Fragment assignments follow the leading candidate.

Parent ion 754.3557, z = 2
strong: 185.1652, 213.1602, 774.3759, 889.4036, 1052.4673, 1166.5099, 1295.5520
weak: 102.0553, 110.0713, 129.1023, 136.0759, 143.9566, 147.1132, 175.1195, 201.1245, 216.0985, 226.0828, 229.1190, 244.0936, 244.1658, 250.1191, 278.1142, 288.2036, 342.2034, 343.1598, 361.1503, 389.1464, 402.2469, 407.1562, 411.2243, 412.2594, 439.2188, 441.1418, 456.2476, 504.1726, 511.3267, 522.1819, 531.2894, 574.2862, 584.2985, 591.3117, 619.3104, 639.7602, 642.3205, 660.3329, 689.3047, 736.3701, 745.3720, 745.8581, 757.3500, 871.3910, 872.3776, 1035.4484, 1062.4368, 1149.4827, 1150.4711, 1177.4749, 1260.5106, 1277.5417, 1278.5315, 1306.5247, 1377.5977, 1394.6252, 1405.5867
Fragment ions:
175.1195	y1 +R
288.2036	y2 +L
402.2469	y3 +N
531.2894	y4 +E
660.3329	y5 +E
774.3759	y6 +N
889.4036	y7 +D
1052.4673	y8 +Y
1166.5099	y9 +N
1295.5520	y10 +E
1394.6252	y11 +V
213.1602	b2 +IV
342.2034	b3 +E
456.2476	b4 +N
619.3104	b5 +Y
642.3205	y5-H2O
757.3500	y6-NH3
871.3910	y7-H2O
872.3776	y7-NH3
1035.4484	y8-NH3
1149.4827	y9-NH3
1277.5417	y10-H2O
1278.5315	y10-NH3
1377.5977	y11-NH3
689.3047	y11-NH3++
439.2188	b4-NH3
185.1652	a2
591.3117	a5
201.1245	internal VE-CO
216.0985	internal EN-CO
226.0828	internal EN-H2O
229.1190	internal VE
244.0936	internal EN
250.1191	internal NY-CO
278.1142	internal NY
343.1598	internal VEN
389.1464	internal ENY-H2O
407.1562	internal ENY
522.1819	internal ENYD
102.0553	imm(E)
136.0759	imm(Y)
Best hit: IVENYDNEENLR (0.99)
Share of listed intensity explained: 90% | Species: Methanococcus maripaludis | Measured neutral mass: 1506.697 Da

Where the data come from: The study covers Nitratidesulfovibrio vulgaris str. Hildenborough and Methanococcus maripaludis S2. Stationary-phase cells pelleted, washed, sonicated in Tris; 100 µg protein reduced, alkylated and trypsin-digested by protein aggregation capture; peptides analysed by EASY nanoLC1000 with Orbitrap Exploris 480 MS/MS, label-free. Conditions of this sample: treatment: monoculture; material: whole cells; medium: CCMA medium, anaerobic, 37 °C; time: stationary phase. The protein sample was treated with trypsin for digestion. Instrument = Orbitrap Exploris 480; fragmentation = HCD.